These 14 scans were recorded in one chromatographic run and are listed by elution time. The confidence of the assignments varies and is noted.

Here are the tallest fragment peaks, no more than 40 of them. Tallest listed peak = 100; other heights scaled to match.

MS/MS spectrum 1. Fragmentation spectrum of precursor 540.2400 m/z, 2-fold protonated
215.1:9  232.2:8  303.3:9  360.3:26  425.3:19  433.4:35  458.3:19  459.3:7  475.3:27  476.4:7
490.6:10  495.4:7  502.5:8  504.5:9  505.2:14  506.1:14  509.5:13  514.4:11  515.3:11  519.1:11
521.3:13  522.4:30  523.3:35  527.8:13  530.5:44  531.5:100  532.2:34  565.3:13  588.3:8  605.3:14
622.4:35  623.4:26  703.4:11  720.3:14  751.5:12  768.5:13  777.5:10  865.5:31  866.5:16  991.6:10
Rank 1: no reliable match

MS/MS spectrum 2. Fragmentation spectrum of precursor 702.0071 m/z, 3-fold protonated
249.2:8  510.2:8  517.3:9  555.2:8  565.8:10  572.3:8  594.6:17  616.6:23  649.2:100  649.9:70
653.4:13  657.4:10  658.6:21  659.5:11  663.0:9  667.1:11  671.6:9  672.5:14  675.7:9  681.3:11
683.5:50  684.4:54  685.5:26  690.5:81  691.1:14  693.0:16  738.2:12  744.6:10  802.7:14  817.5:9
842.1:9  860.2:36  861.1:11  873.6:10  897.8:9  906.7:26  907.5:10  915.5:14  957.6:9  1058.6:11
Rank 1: EQKDEASEEK[+57.0215]EQVLEQK [doubtful, 25%]; else EQKDEASE[+57.0215]EKEQVLEQK [doubtful, 20%]; else EQKDEASEEKE[+57.0215]QVLEQK [doubtful, 15%]; else EQKDEASEE[+57.0215]KEQVLEQK [doubtful, 10%]; else other [doubtful, 30%]
Labelled peaks under the best match:
517.3	y4+
744.6	y6+ +QV
873.6	y7+ +E
1058.6	y8+ +K[+57.0215]
594.6	y9++ +E
738.2	y12++ +ASE
802.7	y13++ +E
860.2	y14++ +D
681.3	b11++
683.5	b6-H2O+
684.4	b6-NH3+
842.1	b14-H2O++
906.7	b15-H2O++
616.6	y5+ or b10++
685.5	b6-NH3+ M+1

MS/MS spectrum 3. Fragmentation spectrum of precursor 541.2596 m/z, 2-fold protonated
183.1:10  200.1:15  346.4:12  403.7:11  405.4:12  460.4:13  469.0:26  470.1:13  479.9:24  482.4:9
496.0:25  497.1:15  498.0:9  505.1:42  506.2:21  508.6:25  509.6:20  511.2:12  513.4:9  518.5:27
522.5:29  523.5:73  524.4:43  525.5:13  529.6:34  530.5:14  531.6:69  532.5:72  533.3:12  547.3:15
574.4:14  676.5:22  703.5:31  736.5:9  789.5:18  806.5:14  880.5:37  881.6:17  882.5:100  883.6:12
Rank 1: SGM[+15.9949]LESGIDR via the M+1 peak [fairly confident, 90%]
Labelled peaks:
460.4	y4+
547.3	y5+ +S
676.5	y6+ +E
789.5	y7+ +L
469.0	y8++ +M[+15.9949]
405.4	b4+
531.6	prec-H2O++

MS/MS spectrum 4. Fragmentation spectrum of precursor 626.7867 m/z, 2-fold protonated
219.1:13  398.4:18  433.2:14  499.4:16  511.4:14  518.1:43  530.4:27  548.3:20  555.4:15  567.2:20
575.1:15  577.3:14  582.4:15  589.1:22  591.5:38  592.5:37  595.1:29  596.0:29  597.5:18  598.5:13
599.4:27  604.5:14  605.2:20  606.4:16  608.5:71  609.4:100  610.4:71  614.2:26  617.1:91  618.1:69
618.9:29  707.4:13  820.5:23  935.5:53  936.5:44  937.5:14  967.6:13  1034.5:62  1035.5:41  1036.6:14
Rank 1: AM[+15.9949]VN[+0.9840]GDTC[+57.0215]IVR [confident, 99%]
Labelled peaks:
820.5	y7+
935.5	y8+ +N[+0.9840]
1034.5	y9+ +V
518.1	y9++
591.5	y10++ +M[+15.9949]
219.1	b2+ +AM[+15.9949]
433.2	b4+ +VN[+0.9840]
605.2	b6+ +GD
577.3	a6+
1035.5	y9+ M+1

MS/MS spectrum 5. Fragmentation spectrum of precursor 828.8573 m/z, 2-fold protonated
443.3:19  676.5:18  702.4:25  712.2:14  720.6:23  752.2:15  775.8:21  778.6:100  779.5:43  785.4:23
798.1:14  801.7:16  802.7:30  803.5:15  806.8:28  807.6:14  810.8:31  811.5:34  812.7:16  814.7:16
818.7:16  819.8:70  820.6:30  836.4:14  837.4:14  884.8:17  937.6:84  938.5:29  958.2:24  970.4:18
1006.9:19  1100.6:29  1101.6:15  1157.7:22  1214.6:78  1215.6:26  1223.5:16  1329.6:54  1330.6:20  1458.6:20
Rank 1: TPEDGGYTC[+57.0215]EITE[+57.0215]K [tentative, 60%]; else TPEDGGYTC[+57.0215]E[+57.0215]ITEK [doubtful, 10%]; else other [doubtful, 30%]
Labelled peaks under the best match:
676.5	y5+
836.4	y6+ +C[+57.0215]
937.6	y7+ +T
1100.6	y8+ +Y
1157.7	y9+ +G
1214.6	y10+ +G
1329.6	y11+ +D
1458.6	y12+ +E
778.6	y13++ +P
443.3	b4+
1223.5	b11+
702.4	b7-H2O+
819.8	prec-H2O++
938.5	y7+ M+1
1101.6	y8+ M+1
1215.6	y10+ M+1
1330.6	y11+ M+1

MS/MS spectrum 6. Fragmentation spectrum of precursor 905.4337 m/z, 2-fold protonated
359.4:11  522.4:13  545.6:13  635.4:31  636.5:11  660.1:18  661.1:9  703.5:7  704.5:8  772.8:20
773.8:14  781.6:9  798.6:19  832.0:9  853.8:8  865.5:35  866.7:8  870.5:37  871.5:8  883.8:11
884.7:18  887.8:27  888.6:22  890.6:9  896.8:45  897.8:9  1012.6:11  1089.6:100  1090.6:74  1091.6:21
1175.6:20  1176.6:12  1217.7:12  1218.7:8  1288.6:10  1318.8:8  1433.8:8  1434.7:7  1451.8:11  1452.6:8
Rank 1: FTQDTQPH[+57.0215]YIYSPR [leaning, 75%]; else other [doubtful, 25%]
Labelled peaks:
522.4	y4+
635.4	y5+ +I
798.6	y6+ +Y
1089.6	y8+ +PH[+57.0215]
545.6	y8++
1217.7	y9+ +Q
1318.8	y10+ +T
660.1	y10++
781.6	y12++ +QD
832.0	y13++ +T
1012.6	b8+
1175.6	b9+ +Y
1288.6	b10+ +I
1451.8	b11+ +Y
703.5	b6-H2O+
704.5	b6-NH3+
359.4	y3+ or b3-H2O+
896.8	prec-H2O++
636.5	y5+ M+1
1090.6	y8+ M+1
1176.6	b9+ M+1
1218.7	y9+ M+1
1452.6	b11+ M+1

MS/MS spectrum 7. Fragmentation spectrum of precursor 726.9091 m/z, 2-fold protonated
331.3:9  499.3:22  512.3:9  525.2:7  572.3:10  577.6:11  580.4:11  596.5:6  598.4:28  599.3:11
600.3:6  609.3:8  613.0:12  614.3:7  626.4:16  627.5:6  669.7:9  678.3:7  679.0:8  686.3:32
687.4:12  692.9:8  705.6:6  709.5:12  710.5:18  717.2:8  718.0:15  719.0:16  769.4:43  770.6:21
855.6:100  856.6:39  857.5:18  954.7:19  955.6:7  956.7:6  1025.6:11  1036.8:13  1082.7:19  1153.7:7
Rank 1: DLAAGAVPAN[+0.9840]LKPSK [fairly confident, 90%]
Labelled peaks:
331.3	y3+ +PSK
572.3	y5+ +LK
687.4	y6+ +N[+0.9840]
855.6	y8+ +PA
954.7	y9+ +V
1025.6	y10+ +A
1082.7	y11+ +G
1153.7	y12+ +A
577.6	y12++
613.0	y13++ +A
669.7	y14++ +L
499.3	b6+
598.4	b7+ +V
580.4	b7-H2O+
678.3	b8-NH3+
718.0	prec-H2O++
599.3	b7+ M+1
856.6	y8+ M+1
955.6	y9+ M+1

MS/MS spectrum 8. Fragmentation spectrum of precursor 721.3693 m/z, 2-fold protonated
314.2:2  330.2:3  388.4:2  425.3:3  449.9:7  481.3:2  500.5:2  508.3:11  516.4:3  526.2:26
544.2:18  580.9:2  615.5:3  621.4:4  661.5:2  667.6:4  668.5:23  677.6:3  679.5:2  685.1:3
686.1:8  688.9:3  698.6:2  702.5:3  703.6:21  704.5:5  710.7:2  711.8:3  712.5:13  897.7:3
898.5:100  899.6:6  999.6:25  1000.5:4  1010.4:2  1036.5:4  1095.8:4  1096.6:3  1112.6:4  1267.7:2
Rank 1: EAELTPE[+57.0215]NIAAAR [leaning, 70%]; else other [doubtful, 30%]
Labelled peaks:
388.4	y4+
615.5	y6+ +NI
898.5	y8+ +PE[+57.0215]
449.9	y8++
999.6	y9+ +T
1112.6	y10+ +L
621.4	y11++ +E
330.2	b3+ +EAE
544.2	b5+ +LT
1267.7	b12+
425.3	b4-H2O+
526.2	b5-H2O+
1036.5	b9-H2O+
516.4	a5+
712.5	prec-H2O++
899.6	y8+ M+1
1000.5	y9+ M+1

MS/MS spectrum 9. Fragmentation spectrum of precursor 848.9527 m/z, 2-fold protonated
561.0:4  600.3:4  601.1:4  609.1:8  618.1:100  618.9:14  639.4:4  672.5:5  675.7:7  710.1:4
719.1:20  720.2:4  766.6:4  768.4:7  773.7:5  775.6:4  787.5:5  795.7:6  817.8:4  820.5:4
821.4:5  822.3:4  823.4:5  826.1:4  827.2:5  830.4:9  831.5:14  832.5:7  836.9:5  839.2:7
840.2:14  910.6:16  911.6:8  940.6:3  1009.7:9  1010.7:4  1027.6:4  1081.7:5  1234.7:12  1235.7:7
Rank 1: FLSDPQVHTVLVE[+57.0215]R [leaning, 65%]; else other [doubtful, 35%]
Labelled peaks:
672.5	y5+
773.7	y6+ +T
910.6	y7+ +H
1009.7	y8+ +V
1234.7	y10+ +PQ
618.1	y10++
675.7	y11++ +D
719.1	y12++ +S
775.6	y13++ +L
787.5	b7+
609.1	y10-H2O++
840.2	prec-H2O++
911.6	y7+ M+1
1010.7	y8+ M+1
1235.7	y10+ M+1

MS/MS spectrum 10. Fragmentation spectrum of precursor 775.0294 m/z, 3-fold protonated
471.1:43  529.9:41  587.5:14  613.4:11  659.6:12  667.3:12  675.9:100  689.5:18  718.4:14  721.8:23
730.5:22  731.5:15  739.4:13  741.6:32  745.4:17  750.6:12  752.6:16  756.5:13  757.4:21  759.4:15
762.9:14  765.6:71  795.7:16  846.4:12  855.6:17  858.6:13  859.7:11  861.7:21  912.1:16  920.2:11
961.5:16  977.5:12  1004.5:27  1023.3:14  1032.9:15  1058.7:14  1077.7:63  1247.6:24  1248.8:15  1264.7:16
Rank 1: EPGDTITFQC[+57.0215]DPGYQLQGPAK via the M+1 peak [fairly confident, 90%]
Labelled peaks:
741.6	y7+
1058.7	y10+ +PGY
529.9	y10++
587.5	y11++ +D
667.3	y12++ +C[+57.0215]
1264.7	b11+
1004.5	b18++
613.4	y6+ or b6+
846.4	b15-H2O++ or y15-H2O++
855.6	y15++ or b15++
912.1	y16++ or b16++

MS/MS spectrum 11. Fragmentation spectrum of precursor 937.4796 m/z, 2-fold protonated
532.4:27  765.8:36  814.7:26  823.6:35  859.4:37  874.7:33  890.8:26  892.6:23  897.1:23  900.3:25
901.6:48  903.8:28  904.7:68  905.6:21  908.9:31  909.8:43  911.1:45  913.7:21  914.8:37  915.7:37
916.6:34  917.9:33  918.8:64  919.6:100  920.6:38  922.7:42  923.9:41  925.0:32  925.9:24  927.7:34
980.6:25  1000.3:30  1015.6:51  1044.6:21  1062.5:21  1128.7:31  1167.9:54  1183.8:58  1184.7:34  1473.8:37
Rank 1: VED[+57.0215]PTFLNQLQSGVNR [doubtful, 25%]; else [+57.0215]-VEDPTFLNQLQSGVNR [doubtful, 5%]; else other [leaning, 70%]
Labelled peaks under the best match:
532.4	y5+
901.6	y8+ +QLQ
1015.6	y9+ +N
1128.7	y10+ +L
1473.8	y13+ +PTF
823.6	y14++ +D[+57.0215]
859.4	b7+
814.7	y14-H2O++

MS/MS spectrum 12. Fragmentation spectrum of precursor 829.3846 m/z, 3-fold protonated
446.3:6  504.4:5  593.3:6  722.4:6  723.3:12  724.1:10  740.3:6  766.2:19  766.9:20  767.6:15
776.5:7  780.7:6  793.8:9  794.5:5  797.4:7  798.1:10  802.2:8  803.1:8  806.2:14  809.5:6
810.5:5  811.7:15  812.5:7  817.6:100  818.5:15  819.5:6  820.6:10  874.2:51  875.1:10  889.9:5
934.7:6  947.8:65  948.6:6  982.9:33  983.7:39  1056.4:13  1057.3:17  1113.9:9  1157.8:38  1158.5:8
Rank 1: ATSDFAFITSSSLVATSGHSN[+0.9840]DNR [tentative, 40%]; else ATSDFAFITSSSLVATSGHSNDN[+0.9840]R [tentative, 40%]; else other [doubtful, 20%]
Labelled peaks under the best match:
1158.5	y11+
723.3	y14++ +SSL
766.9	y15++ +S
817.6	y16++ +T
874.2	y17++ +I
947.8	y18++ +F
982.9	y19++ +A
1056.4	y20++ +F
1113.9	y21++ +D
1157.8	y22++ +S
593.3	b6+
740.3	b7+ +F
722.4	b7-H2O+

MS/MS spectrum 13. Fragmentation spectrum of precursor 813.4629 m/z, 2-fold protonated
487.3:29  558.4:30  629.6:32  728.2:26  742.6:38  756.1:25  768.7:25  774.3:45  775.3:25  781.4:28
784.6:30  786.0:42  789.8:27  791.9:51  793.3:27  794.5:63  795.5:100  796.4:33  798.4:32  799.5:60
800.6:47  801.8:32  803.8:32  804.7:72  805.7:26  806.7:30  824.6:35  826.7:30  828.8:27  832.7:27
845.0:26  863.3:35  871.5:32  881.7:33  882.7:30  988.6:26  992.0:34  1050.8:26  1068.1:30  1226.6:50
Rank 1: ATTAAVVAAAGIAASGPVK [tentative, 60%]; else other [tentative, 40%]
Labelled peaks:
487.3	y5+
558.4	y6+ +A
629.6	y7+ +A
742.6	y8+ +I
799.5	y9+ +G
1226.6	b15+
1050.8	b13-H2O+
804.7	prec-H2O++

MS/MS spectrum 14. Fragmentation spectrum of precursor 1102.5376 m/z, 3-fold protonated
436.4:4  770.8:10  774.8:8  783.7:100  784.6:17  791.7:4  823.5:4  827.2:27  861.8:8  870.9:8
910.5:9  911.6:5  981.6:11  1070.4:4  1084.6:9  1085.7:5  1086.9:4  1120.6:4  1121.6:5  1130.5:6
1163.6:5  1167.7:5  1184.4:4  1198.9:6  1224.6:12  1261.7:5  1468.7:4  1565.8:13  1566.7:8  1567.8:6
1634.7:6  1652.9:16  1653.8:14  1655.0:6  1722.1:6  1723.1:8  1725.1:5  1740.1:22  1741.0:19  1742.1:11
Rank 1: APVYLFEQVQHN[+0.9840]LLSPPFGWASGSQDSSSR [tentative, 45%]; else APVYLFEQVQ[+0.9840]HNLLSPPFGWASGSQDSSSR [doubtful, 20%]; else APVYLFEQ[+0.9840]VQHNLLSPPFGWASGSQDSSSR [doubtful, 10%]; else other [doubtful, 25%]
Labelled peaks under the best match:
436.4	y4+
823.5	y8+
910.5	y9+ +S
981.6	y10+ +A
1167.7	y11+ +W
1224.6	y12+ +G
1468.7	y14+ +PF
1565.8	y15+ +P
783.7	y15++
1652.9	y16+ +S
827.2	y16++
870.9	b15++
1070.4	b19++
1198.9	b21++ +WA
1634.7	y16-H2O+
1261.7	b23-H2O++
911.6	y9+ M+1
1566.7	y15+ M+1

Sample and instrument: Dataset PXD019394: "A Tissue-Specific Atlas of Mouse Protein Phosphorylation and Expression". The biological material was derived from Mus musculus. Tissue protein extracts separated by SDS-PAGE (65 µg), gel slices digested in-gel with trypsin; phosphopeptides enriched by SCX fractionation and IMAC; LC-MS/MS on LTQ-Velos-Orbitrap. Experimental condition: run type: fraction series; material: brain; extract: whole proteome, in-gel tryptic digest; fraction: 1. The protein sample was treated with trypsin for digestion. Dissociation method: CID. MS2 resolution: low (0.5 m/z tolerance).